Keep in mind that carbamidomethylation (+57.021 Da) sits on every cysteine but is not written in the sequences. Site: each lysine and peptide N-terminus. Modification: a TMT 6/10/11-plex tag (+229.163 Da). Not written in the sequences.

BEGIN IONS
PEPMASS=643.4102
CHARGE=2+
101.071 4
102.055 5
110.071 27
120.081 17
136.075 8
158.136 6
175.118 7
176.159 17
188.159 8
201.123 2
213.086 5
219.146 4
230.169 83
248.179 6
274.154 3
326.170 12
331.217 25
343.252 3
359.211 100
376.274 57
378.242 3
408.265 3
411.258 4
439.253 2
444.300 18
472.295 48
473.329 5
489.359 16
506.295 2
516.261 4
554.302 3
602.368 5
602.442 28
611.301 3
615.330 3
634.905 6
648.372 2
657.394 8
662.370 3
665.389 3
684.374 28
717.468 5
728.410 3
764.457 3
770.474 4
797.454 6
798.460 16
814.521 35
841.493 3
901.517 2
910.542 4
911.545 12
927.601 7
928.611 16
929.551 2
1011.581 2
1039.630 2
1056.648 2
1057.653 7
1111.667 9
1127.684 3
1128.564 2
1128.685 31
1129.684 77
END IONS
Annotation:
- 376.274: y(1)
- 489.359: y(2)
- 602.442: y(3)
- 717.468: y(4)
- 814.521: y(5)
- 927.601: y(6)
- 359.211: b(1)
- 472.295: b(2)
- 684.374: b(4)
- 797.454: b(5)
- 910.542: b(6)
- 331.217: a(1)
- 444.300: a(2)
- 213.086: internal PD
- 326.170: internal LPD
- 439.253: internal LPDL
- 102.055: Imm-E
- 230.169: tag ion
Possible identities:
* ELPDLIK (65%)
* ELPDILK (35%)
The sequence fits with Ile and with Leu.
Measured neutral mass: 1284.806 Da

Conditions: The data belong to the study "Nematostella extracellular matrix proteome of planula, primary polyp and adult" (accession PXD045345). The sample analysed here came from Nematostella vectensis. Proteolytic enzyme: trypsin. MS/MS acquired on Q Exactive.